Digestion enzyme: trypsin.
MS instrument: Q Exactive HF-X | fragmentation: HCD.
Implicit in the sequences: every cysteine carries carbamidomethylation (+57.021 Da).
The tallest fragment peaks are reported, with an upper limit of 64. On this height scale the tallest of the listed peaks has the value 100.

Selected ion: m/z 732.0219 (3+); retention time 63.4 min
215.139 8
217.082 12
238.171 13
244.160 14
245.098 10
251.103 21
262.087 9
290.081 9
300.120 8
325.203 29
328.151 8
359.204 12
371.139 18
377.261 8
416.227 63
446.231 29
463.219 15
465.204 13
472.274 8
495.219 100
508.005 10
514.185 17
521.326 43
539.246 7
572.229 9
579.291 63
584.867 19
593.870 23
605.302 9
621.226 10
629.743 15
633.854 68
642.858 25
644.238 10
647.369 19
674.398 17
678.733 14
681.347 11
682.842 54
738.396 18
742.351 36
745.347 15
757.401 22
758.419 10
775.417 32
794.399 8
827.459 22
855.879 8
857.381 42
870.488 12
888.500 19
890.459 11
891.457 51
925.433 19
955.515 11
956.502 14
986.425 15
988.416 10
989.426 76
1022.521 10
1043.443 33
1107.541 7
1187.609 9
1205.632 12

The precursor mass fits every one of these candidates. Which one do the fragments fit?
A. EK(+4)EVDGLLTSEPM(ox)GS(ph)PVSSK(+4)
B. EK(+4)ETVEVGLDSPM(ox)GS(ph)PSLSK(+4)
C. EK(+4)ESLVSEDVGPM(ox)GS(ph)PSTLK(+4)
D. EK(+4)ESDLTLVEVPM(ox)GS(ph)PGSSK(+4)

A = EK(+4)EVDGLLTSEPM(ox)GS(ph)PVSSK(+4). Tally of matched b and y ions: 10 for A, 1 for B, 0 for C and 2 for D.

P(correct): 99%
Annotated peaks: 495.219 = y9++ | 989.426 = y9 | 891.457 = y9-H3PO4 | 521.326 = y5 | 775.417 = b7 | 325.203 = y3 | 446.231 = y9-H3PO4++ | 757.401 = b7-H2O | 925.433 = y9-CH4SO | 888.500 = b8 | 647.369 = y7-H3PO4 | 745.347 = y7 | 463.219 = y9-CH4SO++ | 244.160 = b2-H2O | 238.171 = y2 | 1205.632 = b11 | 870.488 = b8-H2O | 1187.609 = b11-H2O | 605.302 = b5 | 794.399 = y8-H3PO4 | 472.274 = b4-H2O | 1107.541 = y11-H3PO4